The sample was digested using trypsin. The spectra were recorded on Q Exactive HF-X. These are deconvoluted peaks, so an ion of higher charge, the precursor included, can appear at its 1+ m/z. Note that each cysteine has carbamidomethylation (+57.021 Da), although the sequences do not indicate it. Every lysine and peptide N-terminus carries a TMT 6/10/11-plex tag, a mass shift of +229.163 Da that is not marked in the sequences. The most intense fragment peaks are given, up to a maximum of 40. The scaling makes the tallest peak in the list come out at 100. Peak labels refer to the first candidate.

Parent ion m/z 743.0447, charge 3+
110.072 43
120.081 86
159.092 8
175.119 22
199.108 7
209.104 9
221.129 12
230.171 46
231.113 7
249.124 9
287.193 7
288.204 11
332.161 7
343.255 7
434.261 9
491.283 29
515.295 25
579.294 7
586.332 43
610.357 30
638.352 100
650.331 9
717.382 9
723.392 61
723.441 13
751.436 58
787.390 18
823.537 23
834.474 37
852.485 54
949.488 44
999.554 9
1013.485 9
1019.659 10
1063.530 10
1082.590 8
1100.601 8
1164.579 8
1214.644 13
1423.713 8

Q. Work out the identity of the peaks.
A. y1 +R at 175.119, y5 at 579.294, y6 +A at 650.331, y7 +H at 787.390, y9 +PE at 1013.485, b1 +G at 287.193, b2 +F at 434.261, b3 +G at 491.283, b4 +F at 638.352, b5 +I at 751.436, b6 +T at 852.485, b7 +F at 999.554, b8 +T at 1100.601, b9 +N at 1214.644, y5-64 at 515.295, y6-64 at 586.332, y7-64 at 723.392, y9-64 at 949.488, y10-64 at 1063.530, y11-64 at 1164.579, b6-18 at 834.474, b8-18 at 1082.590, b11-17 at 1423.713, a4 at 610.357, a5 at 723.441, internal-HA at 209.104, internal-TF-28 at 221.129, internal-TF-18 at 231.113, internal-TF at 249.124, imm. H at 110.072, imm. F at 120.081, cleaved tag at 230.171

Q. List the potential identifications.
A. GFGFITFTNPEHASVAM[Oxidation]R
Chance of being right: 0.99
Other contenders: -

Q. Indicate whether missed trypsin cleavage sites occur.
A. Count: 0.

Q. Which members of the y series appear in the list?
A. y1, y5, y6, y7 and y9.

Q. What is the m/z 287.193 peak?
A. m/z 287.193 is due to b1, that is, the first residue (G), charge 1+.